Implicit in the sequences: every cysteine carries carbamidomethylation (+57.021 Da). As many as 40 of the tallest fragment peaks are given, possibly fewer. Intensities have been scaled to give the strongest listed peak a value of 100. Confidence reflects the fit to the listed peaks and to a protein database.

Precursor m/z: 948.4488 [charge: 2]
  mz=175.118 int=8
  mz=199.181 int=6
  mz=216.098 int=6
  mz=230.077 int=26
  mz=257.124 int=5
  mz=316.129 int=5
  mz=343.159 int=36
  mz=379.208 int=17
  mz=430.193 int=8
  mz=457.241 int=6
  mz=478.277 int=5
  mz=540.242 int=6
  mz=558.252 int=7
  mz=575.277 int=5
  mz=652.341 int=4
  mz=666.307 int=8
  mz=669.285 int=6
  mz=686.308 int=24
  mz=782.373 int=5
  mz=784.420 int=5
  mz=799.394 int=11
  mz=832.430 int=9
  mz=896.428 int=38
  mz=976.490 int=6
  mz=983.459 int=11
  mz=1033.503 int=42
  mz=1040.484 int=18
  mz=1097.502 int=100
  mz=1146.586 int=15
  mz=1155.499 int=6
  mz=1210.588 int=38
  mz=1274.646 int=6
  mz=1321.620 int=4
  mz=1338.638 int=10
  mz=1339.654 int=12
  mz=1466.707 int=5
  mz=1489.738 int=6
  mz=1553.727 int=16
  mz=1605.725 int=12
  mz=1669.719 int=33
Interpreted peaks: 175.12: y_1, 379.21: y_3, 478.28: y_4, 652.34: y_6, 896.43: y_8, 983.46: y_9, 1040.48: y_10, 1210.59: y_12, 1338.64: y_13, 1466.71: y_14, 1553.73: y_15, 230.08: b_2, 343.16: b_3, 430.19: b_4, 558.25: b_5, 686.31: b_6, 799.39: b_7, 832.43: y_8-CH4SO, 976.49: y_10-CH4SO, 1033.50: y_11-CH4SO, 1146.59: y_12-CH4SO, 1274.65: y_13-CH4SO, 1321.62: y_13-NH3, 1489.74: y_15-CH4SO, 540.24: b_5-H2O, 669.29: b_6-NH3, 782.37: b_7-NH3, 216.10: internal SQ, 257.12: internal QQ, 457.24: internal ISQQ
Best match: NDISQQIGGSPM(ox)SSVGFR
P(correct): 0.99
PTMs: oxidation on M12; Elemental formula: C78H126N24O29S; Calculated mass: 1894.8843 Da; Explained intensity: 68%; Backbone bonds with an ion: 13 of 17; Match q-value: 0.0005; Observed mass: 1894.883 Da; Order taken from the database: N1-D2, P11-M12, G16-F17

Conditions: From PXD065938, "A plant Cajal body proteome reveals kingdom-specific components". The material is from Nicotiana benthamiana. Sample details: material: leaf nuclear fractions and isolated Cajal bodies; extract: fluorescence-activated sorted nuclei and particles, crosslink reversed; method: label-free, Orbitrap Exploris 480, top20 HCD; pooled peak list. Digestion of the proteins employed trypsin. Fragment m/z values are singly charged equivalents where a charge could be assigned, and as recorded otherwise.